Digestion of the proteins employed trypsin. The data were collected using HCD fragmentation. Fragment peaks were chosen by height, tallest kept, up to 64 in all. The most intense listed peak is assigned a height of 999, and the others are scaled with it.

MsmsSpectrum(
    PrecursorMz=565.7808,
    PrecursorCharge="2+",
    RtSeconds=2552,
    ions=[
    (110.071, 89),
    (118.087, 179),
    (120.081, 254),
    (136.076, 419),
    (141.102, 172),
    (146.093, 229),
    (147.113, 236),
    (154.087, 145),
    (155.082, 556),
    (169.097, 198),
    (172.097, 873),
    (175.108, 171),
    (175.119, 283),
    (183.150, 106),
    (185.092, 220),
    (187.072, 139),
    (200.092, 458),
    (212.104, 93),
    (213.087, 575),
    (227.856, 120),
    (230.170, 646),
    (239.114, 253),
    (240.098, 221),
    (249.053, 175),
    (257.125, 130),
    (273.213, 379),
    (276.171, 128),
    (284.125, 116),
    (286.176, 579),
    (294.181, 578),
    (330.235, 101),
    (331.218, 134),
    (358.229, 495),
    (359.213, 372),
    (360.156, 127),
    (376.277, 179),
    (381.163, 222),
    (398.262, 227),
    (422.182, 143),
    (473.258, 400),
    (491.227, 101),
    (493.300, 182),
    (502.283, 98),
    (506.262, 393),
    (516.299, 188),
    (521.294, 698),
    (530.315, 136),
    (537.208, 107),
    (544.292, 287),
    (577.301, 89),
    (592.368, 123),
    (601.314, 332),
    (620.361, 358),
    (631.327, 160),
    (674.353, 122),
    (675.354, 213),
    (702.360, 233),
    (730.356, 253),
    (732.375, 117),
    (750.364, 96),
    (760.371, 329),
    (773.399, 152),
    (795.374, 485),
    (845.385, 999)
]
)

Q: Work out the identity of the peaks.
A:
- y3 +PGL, 286.18
- b1 +(+229.16)-E, 359.21
- b2 +N, 473.26
- b3 +A, 544.29
- b4 +G, 601.31
- b5 +E, 730.36
- b6 +D, 845.39
- a1, 331.22
- a3, 516.30
- a5, 702.36
- cleaved tag, 230.17

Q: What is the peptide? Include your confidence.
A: (+229.16)-ENAGEDPGL
Match probability: 99%

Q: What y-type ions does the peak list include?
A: y3.

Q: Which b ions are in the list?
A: b1, b2, b3, b4, b5 and b6.

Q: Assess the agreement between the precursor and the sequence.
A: m/z (calc) = 565.7800; error = +1.4 ppm.